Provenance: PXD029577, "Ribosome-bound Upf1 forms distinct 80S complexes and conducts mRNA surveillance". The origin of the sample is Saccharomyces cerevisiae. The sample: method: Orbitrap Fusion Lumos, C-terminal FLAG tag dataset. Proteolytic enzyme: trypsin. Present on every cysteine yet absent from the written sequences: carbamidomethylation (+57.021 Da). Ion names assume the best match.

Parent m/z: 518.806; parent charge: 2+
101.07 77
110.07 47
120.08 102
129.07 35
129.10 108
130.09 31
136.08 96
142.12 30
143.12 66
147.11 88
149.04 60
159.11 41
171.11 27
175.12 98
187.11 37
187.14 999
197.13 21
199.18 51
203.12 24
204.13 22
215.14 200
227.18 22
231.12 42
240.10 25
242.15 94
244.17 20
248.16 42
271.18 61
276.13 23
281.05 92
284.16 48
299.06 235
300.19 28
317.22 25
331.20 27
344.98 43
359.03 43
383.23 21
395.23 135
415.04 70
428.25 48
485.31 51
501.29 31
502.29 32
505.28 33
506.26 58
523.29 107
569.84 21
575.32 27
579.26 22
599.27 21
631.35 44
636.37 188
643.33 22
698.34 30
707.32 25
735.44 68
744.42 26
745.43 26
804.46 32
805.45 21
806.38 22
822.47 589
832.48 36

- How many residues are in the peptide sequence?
  Its length is 9 residues.

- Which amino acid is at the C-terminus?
  Lysine, i.e. K.

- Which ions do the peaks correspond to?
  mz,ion
101.07,imm Q
120.08,imm F
129.10,y(1)-H2O+
130.09,y(1)-NH3+
147.11,y(1)+
159.11,int SV-CO
187.11,int SV
187.14,a(2)+
197.13,b(2)-H2O+
215.14,b(2)+
242.15,int IQ
248.16,y(2)+
276.13,int QF
284.16,b(3)-H2O+
300.19,int LSV
383.23,b(4)-H2O+
395.23,y(3)+
428.25,int SVIQ
505.28,y(4)-H2O+
506.26,y(4)-NH3+
523.29,y(4)+
636.37,y(5)+
735.44,y(6)+
804.46,y(7)-H2O+
805.45,y(7)-NH3+
822.47,y(7)+

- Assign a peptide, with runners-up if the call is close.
  TLSVIQFTK
Chance of being right: 99%

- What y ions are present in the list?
  y1, y2, y3, y4, y5, y6 and y7.